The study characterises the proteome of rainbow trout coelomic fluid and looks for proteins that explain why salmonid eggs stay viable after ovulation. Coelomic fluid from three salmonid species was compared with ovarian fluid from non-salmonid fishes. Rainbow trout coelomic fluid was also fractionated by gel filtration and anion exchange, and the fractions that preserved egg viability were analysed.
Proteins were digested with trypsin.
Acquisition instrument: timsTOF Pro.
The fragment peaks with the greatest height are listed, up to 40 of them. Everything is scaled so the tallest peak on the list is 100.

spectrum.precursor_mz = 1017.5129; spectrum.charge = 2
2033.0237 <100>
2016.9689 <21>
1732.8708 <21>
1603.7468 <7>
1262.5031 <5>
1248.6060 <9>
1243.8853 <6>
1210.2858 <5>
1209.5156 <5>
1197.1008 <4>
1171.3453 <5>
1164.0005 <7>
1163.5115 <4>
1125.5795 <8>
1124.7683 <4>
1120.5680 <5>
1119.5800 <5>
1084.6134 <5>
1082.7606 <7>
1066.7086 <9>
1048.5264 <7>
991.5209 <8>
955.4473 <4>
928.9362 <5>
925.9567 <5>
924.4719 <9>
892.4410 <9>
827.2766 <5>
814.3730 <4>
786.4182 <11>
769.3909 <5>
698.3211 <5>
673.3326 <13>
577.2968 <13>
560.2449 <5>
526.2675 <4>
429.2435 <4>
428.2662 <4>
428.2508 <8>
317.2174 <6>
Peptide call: SQLVNMLEAGVDTVMEIGK (prob. 99%)
Modifications: none | Chemical formula: C86H148N22O30S2 | Monoisotopic mass: 2033.0173 Da | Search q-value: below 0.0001 | Precursor neutral mass: 2033.011 Da | Residues the ladder does not order: S1-V4, N5-M6, D12-V14, M15-E16, I17-K19
Assignments: {"y3": 317.2174, "y5": 577.2968, "y8": 892.4410, "y9": 991.5209, "y10": 1048.5264, "y11": 1119.5800, "y12": 1248.6060, "b4": 428.2508, "b6": 673.3326, "b7": 786.4182, "b7-17": 769.3909, "b11-17": 1125.5795}